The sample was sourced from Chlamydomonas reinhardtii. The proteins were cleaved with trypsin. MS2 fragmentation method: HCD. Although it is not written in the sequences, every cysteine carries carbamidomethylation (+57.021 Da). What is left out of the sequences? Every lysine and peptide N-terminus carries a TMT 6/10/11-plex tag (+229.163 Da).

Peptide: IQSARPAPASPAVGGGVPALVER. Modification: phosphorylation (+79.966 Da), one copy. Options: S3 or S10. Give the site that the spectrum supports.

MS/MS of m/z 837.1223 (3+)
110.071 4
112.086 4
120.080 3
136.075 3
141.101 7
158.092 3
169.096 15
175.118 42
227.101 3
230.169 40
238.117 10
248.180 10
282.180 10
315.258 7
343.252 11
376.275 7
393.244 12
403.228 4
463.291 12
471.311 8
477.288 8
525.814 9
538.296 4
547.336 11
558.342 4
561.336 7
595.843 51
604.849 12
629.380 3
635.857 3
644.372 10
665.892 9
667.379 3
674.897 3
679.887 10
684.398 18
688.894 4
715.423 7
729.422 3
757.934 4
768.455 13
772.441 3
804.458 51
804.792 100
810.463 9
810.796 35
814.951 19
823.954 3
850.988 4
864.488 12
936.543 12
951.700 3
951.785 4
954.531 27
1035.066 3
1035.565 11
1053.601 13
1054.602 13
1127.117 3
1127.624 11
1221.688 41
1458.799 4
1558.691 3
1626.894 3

site: S10 | peptide: IQSARPAPAS[+79.9663]PAVGGGVPALVER. ion(s): b_5^2+ at 393.244, b_7^2+ at 477.288 and b_8^2+ at 525.814 | fits: S10 | does not fit: S3.

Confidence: 99%
Fragment assignments: {"112.086": "R-NH3 immonium", "141.101": "PA-CO internal", "158.092": "y_1-NH3", "169.096": "PA internal", "175.118": "y_1", "230.169": "intact tag", "282.180": "PAL internal", "315.258": "a_1", "343.252": "b_1", "393.244": "b_5^2+", "403.228": "y_3", "471.311": "b_2", "477.288": "b_7^2+", "525.814": "b_8^2+", "558.342": "b_3", "561.336": "b_9^2+", "595.843": "b_10-H3PO4^2+", "629.380": "b_4", "644.372": "b_11-H3PO4^2+", "667.379": "y_6-NH3", "679.887": "b_12-H3PO4^2+", "684.398": "y_6", "729.422": "b_13-H3PO4^2+", "757.934": "b_14-H3PO4^2+", "768.455": "b_5-NH3", "804.458": "precursor-H3PO4^3+", "804.792": "precursor-H3PO4^3+ isotope", "814.951": "b_16-H3PO4^2+", "864.488": "b_17-H3PO4^2+", "936.543": "b_7-NH3", "954.531": "y_10", "1035.066": "y_22-H3PO4^2+", "1053.601": "y_11", "1054.602": "b_21-H3PO4^2+", "1221.688": "y_13", "1458.799": "y_16-H3PO4", "1626.894": "y_18-H3PO4"}